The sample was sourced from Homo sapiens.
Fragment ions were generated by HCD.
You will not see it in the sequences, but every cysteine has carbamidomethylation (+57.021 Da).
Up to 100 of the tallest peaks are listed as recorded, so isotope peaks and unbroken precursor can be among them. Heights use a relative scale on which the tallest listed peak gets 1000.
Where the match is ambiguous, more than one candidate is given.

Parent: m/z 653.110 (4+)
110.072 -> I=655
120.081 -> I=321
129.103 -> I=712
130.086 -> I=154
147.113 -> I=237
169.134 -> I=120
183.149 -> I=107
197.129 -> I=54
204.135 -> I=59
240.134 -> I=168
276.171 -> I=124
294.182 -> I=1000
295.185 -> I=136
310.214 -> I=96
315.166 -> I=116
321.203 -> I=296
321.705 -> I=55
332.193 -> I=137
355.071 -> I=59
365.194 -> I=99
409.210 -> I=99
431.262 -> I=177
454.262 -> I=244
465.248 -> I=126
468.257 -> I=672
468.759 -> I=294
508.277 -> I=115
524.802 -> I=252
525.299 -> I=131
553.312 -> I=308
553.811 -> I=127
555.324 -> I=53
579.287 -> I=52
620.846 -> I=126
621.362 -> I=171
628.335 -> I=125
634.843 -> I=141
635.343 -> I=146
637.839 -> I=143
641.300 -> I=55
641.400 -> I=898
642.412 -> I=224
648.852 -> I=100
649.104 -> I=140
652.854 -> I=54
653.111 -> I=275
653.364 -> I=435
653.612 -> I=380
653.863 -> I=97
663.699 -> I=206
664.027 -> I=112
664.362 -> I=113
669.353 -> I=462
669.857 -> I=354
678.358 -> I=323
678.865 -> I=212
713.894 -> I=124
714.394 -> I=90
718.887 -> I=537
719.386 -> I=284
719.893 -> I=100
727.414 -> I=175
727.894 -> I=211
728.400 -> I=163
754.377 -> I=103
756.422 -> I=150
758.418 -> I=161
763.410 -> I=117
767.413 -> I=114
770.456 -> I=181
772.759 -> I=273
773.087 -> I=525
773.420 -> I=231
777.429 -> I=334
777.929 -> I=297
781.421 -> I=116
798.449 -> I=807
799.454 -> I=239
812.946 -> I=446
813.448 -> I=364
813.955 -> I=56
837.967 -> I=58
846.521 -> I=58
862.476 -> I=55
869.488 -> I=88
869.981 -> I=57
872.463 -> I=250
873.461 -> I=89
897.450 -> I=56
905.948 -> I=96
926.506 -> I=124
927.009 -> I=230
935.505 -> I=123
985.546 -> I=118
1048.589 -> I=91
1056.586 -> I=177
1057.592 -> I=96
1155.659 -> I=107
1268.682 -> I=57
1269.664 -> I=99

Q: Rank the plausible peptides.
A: {"RGLVETAAHLGYSVVAINHIVDFK": 0.99}

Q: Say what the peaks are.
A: 110.072 -> imm(H), 120.081 -> imm(F), 129.103 -> y1-H2O, 130.086 -> y1-NH3, 147.113 -> y1, 276.171 -> y2-H2O, 294.182 -> y2, 295.185 -> y2 13C, 365.194 -> INH internal, 409.210 -> y3, 465.248 -> HIVD internal, 468.257 -> b9^2+, 468.759 -> b9^2+ 13C, 508.277 -> y4, 524.802 -> b10^2+, 525.299 -> b10^2+ 13C, 553.312 -> b11^2+, 553.811 -> b11^2+ 13C, 555.324 -> b5, 621.362 -> y5, 634.843 -> b12^2+, 635.343 -> b12^2+ 13C, 648.852 -> p-NH3^4+, 649.104 -> p-NH3^4+ 13C, 653.111 -> p^4+, 653.364 -> p^4+ 13C, 653.612 -> p^4+ 13C2, 653.863 -> p^4+ 13C3, 663.699 -> b19^3+, 669.353 -> b13-H2O^2+, 669.857 -> b13-H2O^2+ 13C, 678.358 -> b13^2+, 678.865 -> b13^2+ 13C, 718.887 -> b14-H2O^2+, 719.386 -> b14-H2O^2+ 13C, 719.893 -> b14-H2O^2+ 13C2, 727.414 -> b7, 727.894 -> b14^2+, 728.400 -> b14^2+ 13C, 758.418 -> y6, 770.456 -> a8, 772.759 -> b22^3+, 773.087 -> b22^3+ 13C, 773.420 -> b22^3+ 13C2, 777.429 -> b15^2+, 777.929 -> b15^2+ 13C, 781.421 -> y14^2+, 798.449 -> b8, 799.454 -> b8 13C, 812.946 -> b16^2+, 813.448 -> b16^2+ 13C, 813.955 -> b16^2+ 13C2, 837.967 -> y15^2+, 869.488 -> b17^2+, 872.463 -> y7, 873.461 -> y7 13C, 926.506 -> b18^2+, 927.009 -> b18^2+ 13C, 935.505 -> b9, 985.546 -> y8, 1048.589 -> b10, 1056.586 -> y9, 1057.592 -> y9 13C, 1155.659 -> y10, 1268.682 -> b12